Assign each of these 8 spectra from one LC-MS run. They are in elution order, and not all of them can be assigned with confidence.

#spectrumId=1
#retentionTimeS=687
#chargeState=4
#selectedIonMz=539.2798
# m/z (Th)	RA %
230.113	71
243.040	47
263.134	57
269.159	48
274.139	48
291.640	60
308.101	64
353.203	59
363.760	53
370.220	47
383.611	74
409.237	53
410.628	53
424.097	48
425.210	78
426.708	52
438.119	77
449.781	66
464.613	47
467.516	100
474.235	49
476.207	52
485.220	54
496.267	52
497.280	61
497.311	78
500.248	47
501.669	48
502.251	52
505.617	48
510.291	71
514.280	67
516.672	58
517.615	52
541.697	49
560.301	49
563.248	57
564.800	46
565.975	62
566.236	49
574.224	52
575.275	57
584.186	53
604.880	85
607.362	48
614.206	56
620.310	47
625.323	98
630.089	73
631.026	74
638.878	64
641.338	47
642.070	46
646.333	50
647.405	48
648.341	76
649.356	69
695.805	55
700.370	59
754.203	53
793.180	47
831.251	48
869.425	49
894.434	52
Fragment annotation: -
Leading candidate: none found

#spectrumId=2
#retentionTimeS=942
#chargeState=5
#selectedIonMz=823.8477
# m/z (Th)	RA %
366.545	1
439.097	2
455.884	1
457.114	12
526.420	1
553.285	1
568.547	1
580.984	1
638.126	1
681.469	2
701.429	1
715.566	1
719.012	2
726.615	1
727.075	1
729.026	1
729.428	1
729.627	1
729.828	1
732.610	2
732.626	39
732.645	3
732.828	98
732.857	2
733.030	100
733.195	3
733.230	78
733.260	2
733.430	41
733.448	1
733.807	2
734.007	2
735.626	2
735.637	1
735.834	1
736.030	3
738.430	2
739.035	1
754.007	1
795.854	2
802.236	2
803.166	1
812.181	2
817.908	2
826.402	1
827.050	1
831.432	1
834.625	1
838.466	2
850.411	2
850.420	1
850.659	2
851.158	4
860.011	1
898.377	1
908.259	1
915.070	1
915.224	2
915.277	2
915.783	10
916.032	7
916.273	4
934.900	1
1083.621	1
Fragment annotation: -
Leading candidate: unassigned

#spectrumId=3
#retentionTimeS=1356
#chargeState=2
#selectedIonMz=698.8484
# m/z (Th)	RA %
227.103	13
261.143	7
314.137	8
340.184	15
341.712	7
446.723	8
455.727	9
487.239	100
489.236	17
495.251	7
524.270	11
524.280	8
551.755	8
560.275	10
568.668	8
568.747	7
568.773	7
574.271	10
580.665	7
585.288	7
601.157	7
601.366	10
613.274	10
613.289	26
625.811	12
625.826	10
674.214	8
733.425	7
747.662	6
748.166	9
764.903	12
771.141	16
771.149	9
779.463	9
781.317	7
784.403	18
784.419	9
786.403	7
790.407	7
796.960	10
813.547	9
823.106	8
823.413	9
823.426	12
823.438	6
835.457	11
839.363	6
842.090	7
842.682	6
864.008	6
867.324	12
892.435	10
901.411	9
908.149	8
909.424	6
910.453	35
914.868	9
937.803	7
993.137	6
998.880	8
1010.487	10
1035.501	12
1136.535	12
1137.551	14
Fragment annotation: y2 at 261.143 | internal EPL at 340.184 | b8-H2O^2 at 446.723 | b8^2 at 455.727 | y4 at 487.239 | b9-H2O^2 at 495.251 | internal PEPLS at 524.270 | b10^2 at 568.773 | y5 at 574.271 | a5 at 585.288 | b5 at 613.289 | y7 at 784.403 | b7 at 823.426 | b8-H2O at 892.435 | b8 at 910.453 | y9 at 1010.487 | b10 at 1136.535
Leading candidate: KEEPEPLSPELE (prob. 0.90)

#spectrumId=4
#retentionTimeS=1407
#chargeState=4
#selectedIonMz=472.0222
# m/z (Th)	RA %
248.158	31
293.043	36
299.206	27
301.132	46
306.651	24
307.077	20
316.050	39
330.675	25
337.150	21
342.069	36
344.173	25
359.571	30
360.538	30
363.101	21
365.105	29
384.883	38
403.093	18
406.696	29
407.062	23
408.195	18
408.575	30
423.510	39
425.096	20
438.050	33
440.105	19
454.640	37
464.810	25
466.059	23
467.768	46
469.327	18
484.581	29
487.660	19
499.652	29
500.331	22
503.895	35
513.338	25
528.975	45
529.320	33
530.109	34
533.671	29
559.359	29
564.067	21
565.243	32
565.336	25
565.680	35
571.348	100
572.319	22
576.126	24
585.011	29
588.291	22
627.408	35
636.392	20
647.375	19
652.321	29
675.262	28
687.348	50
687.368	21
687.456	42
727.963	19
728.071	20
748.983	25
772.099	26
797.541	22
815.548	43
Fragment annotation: y2 at 248.158 | y8^2 at 464.810 | precursor-NH3^4 at 467.768 | y9^2 at 513.338 | y15^3 at 571.348 | y6 at 687.456 | y7-H2O at 797.541 | y7 at 815.548
Leading candidate: [+42.0106]-MDTSRVQPIKLARVTK (prob. 0.60); alternatively something unlisted (prob. 0.40)

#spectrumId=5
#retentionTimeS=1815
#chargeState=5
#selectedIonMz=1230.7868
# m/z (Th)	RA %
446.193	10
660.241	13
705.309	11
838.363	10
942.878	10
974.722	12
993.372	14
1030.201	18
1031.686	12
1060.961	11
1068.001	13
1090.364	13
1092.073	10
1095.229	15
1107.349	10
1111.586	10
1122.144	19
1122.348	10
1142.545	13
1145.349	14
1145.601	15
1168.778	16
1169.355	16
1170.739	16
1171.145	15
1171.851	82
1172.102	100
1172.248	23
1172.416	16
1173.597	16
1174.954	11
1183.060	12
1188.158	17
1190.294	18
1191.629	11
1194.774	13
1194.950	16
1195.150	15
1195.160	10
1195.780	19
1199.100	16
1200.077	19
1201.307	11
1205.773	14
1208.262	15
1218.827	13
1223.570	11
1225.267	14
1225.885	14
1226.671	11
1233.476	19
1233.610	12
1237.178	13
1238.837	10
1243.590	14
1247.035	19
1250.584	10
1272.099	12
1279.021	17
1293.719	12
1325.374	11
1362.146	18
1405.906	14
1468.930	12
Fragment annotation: -
Leading candidate: no confident match

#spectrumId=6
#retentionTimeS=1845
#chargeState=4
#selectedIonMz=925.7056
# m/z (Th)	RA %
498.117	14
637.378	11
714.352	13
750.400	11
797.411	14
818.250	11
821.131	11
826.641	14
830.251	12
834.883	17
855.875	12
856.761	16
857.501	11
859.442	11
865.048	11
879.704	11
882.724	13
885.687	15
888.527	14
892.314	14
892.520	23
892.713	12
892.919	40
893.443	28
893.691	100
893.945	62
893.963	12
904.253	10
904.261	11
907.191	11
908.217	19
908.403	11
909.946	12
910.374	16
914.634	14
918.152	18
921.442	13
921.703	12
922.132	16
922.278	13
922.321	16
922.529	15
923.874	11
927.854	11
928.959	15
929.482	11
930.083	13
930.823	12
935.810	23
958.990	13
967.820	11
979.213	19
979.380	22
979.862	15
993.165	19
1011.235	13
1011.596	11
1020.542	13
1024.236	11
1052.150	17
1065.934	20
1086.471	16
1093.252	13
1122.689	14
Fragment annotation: -
Leading candidate: unknown

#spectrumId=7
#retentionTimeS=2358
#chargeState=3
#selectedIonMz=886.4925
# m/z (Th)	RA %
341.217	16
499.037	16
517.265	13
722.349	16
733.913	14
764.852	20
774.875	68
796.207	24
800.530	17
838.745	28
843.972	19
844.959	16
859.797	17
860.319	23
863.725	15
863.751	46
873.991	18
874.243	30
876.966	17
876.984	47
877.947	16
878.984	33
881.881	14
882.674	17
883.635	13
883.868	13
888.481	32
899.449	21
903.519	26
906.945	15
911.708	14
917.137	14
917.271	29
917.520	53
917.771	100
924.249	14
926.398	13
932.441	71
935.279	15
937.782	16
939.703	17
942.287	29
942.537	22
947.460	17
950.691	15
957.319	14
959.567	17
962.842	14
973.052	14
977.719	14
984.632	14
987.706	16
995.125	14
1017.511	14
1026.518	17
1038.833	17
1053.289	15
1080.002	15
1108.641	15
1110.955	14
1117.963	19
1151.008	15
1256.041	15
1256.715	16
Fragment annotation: -
Leading candidate: no confident match

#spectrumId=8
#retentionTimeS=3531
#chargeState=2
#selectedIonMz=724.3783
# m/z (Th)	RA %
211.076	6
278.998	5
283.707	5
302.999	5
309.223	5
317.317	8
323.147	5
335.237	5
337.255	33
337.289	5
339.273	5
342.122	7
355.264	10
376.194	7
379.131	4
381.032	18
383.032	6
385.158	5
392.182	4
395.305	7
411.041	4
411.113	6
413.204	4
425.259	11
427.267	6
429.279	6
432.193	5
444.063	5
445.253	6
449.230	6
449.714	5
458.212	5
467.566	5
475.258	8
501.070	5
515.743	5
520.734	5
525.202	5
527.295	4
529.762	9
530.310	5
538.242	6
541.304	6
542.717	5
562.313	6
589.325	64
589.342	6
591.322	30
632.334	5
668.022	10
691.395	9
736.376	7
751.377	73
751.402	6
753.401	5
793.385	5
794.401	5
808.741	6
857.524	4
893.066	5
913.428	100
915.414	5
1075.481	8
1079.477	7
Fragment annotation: -
Leading candidate: unassigned

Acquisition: Species: Mus musculus. Recorded for this sample: material: kidney; extract: endogenous peptide extract. The peptides under study were measured in the absence of a protease digestion step. Data were collected on timsTOF HT.